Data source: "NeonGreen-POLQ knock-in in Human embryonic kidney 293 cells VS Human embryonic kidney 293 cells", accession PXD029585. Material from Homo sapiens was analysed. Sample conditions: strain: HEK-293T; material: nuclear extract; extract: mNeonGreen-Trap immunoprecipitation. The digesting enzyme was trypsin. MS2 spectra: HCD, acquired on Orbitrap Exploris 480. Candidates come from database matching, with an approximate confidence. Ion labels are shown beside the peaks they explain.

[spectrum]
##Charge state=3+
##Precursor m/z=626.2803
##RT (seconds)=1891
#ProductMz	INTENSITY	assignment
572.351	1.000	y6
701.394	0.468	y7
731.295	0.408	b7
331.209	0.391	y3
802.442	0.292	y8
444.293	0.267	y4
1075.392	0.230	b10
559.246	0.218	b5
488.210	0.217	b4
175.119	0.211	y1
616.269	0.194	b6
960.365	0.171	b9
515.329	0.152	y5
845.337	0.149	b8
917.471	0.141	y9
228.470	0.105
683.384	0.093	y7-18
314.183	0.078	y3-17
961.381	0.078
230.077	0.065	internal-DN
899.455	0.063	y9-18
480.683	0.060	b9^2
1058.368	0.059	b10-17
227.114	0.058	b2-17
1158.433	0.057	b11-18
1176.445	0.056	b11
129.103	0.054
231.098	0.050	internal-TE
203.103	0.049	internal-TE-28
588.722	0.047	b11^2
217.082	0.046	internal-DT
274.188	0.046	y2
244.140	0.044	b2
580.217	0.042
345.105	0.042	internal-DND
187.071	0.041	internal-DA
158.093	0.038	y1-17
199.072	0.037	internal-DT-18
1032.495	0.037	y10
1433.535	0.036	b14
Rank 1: SREDAGDNDDTEGAIGVR (very strong, 99%)
PTMs: none
Monoisotopic mass: 1875.8195 Da
Mass error: -0.2 ppm
Intensity explained: 95%
Cleavages seen: 15 of 17
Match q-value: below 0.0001
Source protein: Probable ATP-dependent RNA helicase DDX47 (DDX47, Q9H0S4)
Measured neutral mass: 1875.819 Da